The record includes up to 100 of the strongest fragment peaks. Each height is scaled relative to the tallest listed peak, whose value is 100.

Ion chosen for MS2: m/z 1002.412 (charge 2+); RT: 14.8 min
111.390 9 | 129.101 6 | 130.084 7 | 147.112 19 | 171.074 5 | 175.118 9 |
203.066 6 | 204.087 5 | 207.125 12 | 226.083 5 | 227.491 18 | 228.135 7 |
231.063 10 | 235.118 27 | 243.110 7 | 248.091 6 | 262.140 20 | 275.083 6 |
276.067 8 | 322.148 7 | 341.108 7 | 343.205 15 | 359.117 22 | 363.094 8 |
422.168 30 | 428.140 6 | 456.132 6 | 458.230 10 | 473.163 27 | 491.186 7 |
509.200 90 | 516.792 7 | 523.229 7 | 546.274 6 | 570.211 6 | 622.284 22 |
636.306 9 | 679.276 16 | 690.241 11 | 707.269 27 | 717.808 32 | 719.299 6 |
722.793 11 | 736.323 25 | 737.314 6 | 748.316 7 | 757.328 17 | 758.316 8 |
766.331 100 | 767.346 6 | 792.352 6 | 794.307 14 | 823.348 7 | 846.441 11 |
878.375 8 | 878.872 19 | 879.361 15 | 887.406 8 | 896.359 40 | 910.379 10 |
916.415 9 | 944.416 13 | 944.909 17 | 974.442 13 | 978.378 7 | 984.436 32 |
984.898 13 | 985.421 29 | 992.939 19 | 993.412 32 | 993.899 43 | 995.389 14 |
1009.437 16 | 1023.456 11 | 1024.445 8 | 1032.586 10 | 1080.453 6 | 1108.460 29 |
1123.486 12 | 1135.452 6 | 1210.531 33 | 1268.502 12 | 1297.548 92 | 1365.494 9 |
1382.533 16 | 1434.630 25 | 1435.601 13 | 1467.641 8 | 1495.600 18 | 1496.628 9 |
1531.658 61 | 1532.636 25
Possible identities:
#1 DDQNPHSSNIC(cam)NISC(cam)DK (almost certain, 99%)
Elemental formula: C77H122N26O33S2
Theoretical neutral mass: 2002.8109 Da
Explained intensity: 73%
Bonds covered: 16 of 16
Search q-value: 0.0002
Observed mass: 2002.809 Da
Matched peaks: 766.331 is y13^2+; 1297.548 is y11; 509.200 is y4; 1531.658 is y13; 993.899 is prec-NH3^2+; 896.359 is y7; 1210.531 is y10; 717.808 is y12^2+; 993.412 is prec-H2O^2+; 422.168 is y3; 1108.460 is b10; 707.269 is b6; 235.118 is PH internal; 473.163 is b4; 736.323 is y6; 1434.630 is y12; 622.284 is y5; 359.117 is b3; 262.140 is y2; 878.872 is y15-NH3^2+; 147.112 is y1; 1495.600 is b13; 944.909 is y16^2+; 757.328 is y13-H2O^2+; 1382.533 is b12; 679.276 is a6; 1009.437 is y8; 995.389 is b9; 794.307 is b7; 1123.486 is y9; 207.125 is PH-CO internal; 1268.502 is b11; 690.241 is b6-NH3; 231.063 is b2; 636.306 is PHSSNI internal; 1365.494 is b12-NH3; 276.067 is C(cam)D internal; 878.375 is y15-H2O^2+; 363.094 is SC(cam)D internal; 748.316 is b13^2+; 823.348 is y14^2+; 130.084 is y1-NH3; 322.148 is PHS internal; 243.110 is QN internal; 491.186 is y4-H2O; 341.108 is b3-H2O; 228.135 is NI internal; 456.132 is b4-NH3; 129.101 is y1-H2O; 719.299 is y6-NH3; 570.211 is b5; 203.066 is a2

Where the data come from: Sample source (organism): Bos taurus. Sample conditions: strain: Holstein; material: rumen epithelium. The peptides come from proteins digested with trypsin. Spectra from Q Exactive HF, fragmentation method HCD.